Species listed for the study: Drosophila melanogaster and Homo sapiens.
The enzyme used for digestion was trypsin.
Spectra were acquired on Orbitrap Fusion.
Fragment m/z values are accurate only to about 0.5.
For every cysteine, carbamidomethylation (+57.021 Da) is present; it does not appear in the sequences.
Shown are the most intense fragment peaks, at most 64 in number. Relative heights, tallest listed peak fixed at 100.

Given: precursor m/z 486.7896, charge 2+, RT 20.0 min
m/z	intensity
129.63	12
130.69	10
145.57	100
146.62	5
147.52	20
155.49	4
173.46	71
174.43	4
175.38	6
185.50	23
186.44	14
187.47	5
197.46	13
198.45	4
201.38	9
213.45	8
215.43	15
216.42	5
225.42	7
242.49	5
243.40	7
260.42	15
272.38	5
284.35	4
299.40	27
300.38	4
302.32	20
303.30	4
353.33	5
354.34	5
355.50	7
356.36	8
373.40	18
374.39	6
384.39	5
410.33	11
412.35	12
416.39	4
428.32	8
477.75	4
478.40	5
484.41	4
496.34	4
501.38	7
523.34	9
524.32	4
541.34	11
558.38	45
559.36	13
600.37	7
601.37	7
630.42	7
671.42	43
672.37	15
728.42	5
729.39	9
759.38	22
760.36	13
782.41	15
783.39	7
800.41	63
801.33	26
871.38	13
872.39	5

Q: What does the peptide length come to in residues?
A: Length: 9 residues.

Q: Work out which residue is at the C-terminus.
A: The residue is lysine (K).

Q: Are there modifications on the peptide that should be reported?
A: Nope.

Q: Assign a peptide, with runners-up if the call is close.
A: TAELGQLIK (99%)

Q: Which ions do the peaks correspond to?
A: {"b2": 173.46, "y2": 260.42, "b3-H2O": 284.35, "b3": 302.32, "y3-NH3": 356.36, "y3": 373.40, "y3 M+1": 374.39, "y4-NH3": 484.41, "y4": 501.38, "y5": 558.38, "y5 M+1": 559.36, "b6": 600.37, "y6": 671.42, "y6 M+1": 672.37, "y7": 800.41, "y7 M+1": 801.33}

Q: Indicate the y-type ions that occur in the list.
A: y2, y3, y4, y5, y6 and y7.

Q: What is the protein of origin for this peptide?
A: Protein asunder (Asun, Q9VEX5, Drosophila melanogaster), residues 426 to 434.

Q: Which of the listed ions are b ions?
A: b2, b3 and b6.